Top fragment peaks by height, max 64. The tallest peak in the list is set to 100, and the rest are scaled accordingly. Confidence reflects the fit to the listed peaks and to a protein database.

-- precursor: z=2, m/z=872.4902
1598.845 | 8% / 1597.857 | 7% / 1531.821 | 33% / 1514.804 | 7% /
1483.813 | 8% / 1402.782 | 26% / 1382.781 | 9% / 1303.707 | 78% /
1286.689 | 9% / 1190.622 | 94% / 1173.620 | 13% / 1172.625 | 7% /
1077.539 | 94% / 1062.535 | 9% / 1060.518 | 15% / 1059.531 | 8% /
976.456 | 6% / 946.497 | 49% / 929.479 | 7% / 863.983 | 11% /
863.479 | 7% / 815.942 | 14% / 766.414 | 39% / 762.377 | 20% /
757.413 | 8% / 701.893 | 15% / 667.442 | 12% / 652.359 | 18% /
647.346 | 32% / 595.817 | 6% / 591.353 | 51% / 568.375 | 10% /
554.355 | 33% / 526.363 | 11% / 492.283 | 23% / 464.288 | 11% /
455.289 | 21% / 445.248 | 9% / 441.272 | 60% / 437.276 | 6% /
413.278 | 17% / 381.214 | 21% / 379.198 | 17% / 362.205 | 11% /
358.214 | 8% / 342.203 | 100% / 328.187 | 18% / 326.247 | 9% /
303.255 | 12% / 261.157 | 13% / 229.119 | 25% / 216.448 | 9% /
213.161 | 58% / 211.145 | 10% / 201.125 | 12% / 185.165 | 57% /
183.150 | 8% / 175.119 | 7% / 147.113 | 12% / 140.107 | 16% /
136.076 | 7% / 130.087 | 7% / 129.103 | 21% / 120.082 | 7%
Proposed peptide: IVEVLLMK[Propionyl]DRETNK - probable
Theoretical neutral mass: 1742.9601 Da
Error: +3.3 ppm
Matched intensity: 81%
Bonds covered: 12 of 13
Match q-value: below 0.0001
Peak annotations:
1598.845 | 8% = unassigned / 1597.857 | 7% = b13 / 1531.821 | 33% = y12 / 1514.804 | 7% = y12-NH3 /
1483.813 | 8% = b12 / 1402.782 | 26% = y11 / 1382.781 | 9% = b11 / 1303.707 | 78% = y10 /
1286.689 | 9% = y10-NH3 / 1190.622 | 94% = y9 / 1173.620 | 13% = unassigned / 1172.625 | 7% = unassigned /
1077.539 | 94% = y8 / 1062.535 | 9% = unassigned / 1060.518 | 15% = y8-NH3 / 1059.531 | 8% = y8-H2O /
976.456 | 6% = unassigned / 946.497 | 49% = y7 / 929.479 | 7% = y7-NH3 / 863.983 | 11% = precursor-NH3 2+ /
863.479 | 7% = precursor-H2O 2+ / 815.942 | 14% = y13 2+ / 766.414 | 39% = y12 2+ / 762.377 | 20% = y6 /
757.413 | 8% = y12-H2O 2+ / 701.893 | 15% = y11 2+ / 667.442 | 12% = b6 / 652.359 | 18% = y10 2+ /
647.346 | 32% = y5 / 595.817 | 6% = y9 2+ / 591.353 | 51% = unassigned / 568.375 | 10% = unassigned /
554.355 | 33% = b5 / 526.363 | 11% = a5 / 492.283 | 23% = unassigned / 464.288 | 11% = unassigned /
455.289 | 21% = EVLL internal / 445.248 | 9% = unassigned / 441.272 | 60% = b4 / 437.276 | 6% = unassigned /
413.278 | 17% = a4 / 381.214 | 21% = unassigned / 379.198 | 17% = unassigned / 362.205 | 11% = y3 /
358.214 | 8% = LLM internal / 342.203 | 100% = b3 / 328.187 | 18% = VEV internal / 326.247 | 9% = VLL internal /
303.255 | 12% = unassigned / 261.157 | 13% = y2 / 229.119 | 25% = VE internal / 216.448 | 9% = unassigned /
213.161 | 58% = b2 / 211.145 | 10% = unassigned / 201.125 | 12% = VE-CO internal / 185.165 | 57% = a2 /
183.150 | 8% = unassigned / 175.119 | 7% = unassigned / 147.113 | 12% = y1 / 140.107 | 16% = unassigned /
136.076 | 7% = unassigned / 130.087 | 7% = y1-NH3 / 129.103 | 21% = y1-H2O / 120.082 | 7% = unassigned

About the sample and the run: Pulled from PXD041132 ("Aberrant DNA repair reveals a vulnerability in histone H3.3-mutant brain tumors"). The sample originates from Homo sapiens. Conditions of this sample: strain: U2OS; material: cells (histone gel bands from total extract). Enzyme: trypsin. Measured on Q Exactive HF (HCD).